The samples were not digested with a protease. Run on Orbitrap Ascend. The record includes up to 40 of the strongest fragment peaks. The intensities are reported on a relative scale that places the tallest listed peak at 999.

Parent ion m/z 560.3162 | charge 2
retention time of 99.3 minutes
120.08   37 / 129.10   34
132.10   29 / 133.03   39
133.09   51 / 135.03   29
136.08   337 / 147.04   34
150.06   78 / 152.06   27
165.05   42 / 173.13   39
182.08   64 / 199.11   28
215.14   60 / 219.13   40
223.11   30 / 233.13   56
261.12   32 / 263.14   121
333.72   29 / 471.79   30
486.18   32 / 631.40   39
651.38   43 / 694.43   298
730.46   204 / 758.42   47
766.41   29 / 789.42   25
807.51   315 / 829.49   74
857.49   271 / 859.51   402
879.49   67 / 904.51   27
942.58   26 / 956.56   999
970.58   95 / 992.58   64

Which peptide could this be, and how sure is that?
#1 YPEVRIVLM, almost certain

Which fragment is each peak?
immonium Y at 136.08, y1 at 150.06, a2 at 233.13, b2 at 261.12, y2 at 263.14, y5 at 631.40, int. PEVRIV at 694.43, y6 at 730.46, b6 at 758.42, a7 at 829.49, b7 at 857.49, y7 at 859.51, a8 at 942.58, y8 at 956.56, b8 at 970.58

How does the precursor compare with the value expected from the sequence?
The error is +1.8 ppm, given a calculated m/z of 560.3152.

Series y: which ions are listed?
y1, y2, y5, y6, y7 and y8.

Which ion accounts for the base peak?
Peak m/z 956.56 -> y8: the last 8 residues (PEVRIVLM), charge 1+.

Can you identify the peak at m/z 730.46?
Peak m/z 730.46 -> y6: the last 6 residues (VRIVLM), charge 1+.